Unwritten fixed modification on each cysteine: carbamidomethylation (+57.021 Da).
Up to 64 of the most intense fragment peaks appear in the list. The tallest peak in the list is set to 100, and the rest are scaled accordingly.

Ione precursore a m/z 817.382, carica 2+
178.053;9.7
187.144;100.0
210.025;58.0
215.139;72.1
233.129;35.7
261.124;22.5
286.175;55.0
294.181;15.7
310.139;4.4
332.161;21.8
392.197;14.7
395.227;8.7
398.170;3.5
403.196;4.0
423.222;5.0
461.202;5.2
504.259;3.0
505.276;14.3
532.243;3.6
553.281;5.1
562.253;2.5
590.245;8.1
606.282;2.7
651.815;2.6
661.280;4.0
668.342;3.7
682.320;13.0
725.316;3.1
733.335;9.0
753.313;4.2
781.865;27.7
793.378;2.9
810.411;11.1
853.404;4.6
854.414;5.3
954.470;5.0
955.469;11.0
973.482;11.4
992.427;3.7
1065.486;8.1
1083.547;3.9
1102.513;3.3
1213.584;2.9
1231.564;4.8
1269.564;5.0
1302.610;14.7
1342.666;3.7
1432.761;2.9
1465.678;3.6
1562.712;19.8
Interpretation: APYAEEYKEQMFK, 0.99
Mods: none | Chemical formula: C75H108N16O23S | Calculated mass: 1632.7494 Da | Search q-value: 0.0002 | Termini: one end was not made by the enzyme
Peak annotations: [(781.865, "y12++"), (332.161, "b3+"), (1562.712, "y12+"), (294.181, "y2+"), (1302.610, "y10+"), (682.320, "y5+"), (973.482, "y7+"), (810.411, "y6+"), (955.469, "y7-H2O+"), (733.335, "y11++"), (590.245, "PYAEE internal"), (461.202, "PYAE internal"), (553.281, "y4+"), (1231.564, "y9+"), (753.313, "PYAEEY internal"), (403.196, "b4+"), (661.280, "b6+"), (532.243, "b5+"), (1465.678, "y11+"), (1102.513, "y8+"), (793.378, "y6-NH3+"), (651.815, "y10++")]

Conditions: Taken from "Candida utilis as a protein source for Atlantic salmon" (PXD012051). Species of origin: Salmo salar. Conditions of this sample: material: blood plasma. The protease here was trypsin. These spectra were measured on Q Exactive.